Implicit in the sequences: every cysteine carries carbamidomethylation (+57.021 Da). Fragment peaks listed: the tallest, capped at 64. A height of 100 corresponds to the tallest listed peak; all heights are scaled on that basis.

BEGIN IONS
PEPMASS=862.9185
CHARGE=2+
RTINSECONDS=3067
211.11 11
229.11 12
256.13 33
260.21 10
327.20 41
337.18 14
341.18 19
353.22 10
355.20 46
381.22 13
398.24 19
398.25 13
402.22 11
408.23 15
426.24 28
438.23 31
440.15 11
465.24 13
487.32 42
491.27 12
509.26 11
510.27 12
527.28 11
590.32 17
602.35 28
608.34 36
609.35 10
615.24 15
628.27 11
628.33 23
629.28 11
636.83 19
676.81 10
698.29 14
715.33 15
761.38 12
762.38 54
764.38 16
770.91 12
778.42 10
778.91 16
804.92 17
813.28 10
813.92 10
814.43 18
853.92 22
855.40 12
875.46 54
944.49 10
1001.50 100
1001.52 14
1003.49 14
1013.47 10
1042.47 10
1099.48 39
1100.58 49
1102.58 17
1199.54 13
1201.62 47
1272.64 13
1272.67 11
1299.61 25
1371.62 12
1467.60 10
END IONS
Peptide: APSVATVGS(ph)ICDLNLK (confidence 99%)
Calculated mass: 1723.8216 Da
Bonds covered: 9 of 15
Protein: Filamin-B (FLNB, O75369)
Protein positions: 2105-2120
Observed mass: 1723.822 Da
Fragment annotation: 487.32 -> y4; 602.35 -> y5; 762.38 -> y6; 875.46 -> y7; 1042.47 -> y8; 1099.48 -> y9; 1299.61 -> y11; 256.13 -> b3; 355.20 -> b4; 426.24 -> b5; 944.49 -> y8-H3PO4; 1100.58 -> y10-H3PO4; 1201.62 -> y11-H3PO4; 1272.67 -> y12-H3PO4; 676.81 -> y12-H2O++; 778.42 -> y15-H3PO4++; 337.18 -> b4-H2O; 408.23 -> b5-H2O; 608.34 -> b7-H2O; 327.20 -> a4; 398.24 -> a5; 853.92 -> p-H2O++

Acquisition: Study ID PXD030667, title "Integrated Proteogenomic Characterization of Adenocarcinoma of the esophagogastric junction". The biological source of the sample is Homo sapiens. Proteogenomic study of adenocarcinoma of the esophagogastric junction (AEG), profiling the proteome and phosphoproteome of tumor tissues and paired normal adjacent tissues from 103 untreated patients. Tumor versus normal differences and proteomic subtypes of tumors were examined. Peptides were generated by digestion with trypsin. The measurements were made on autoflex.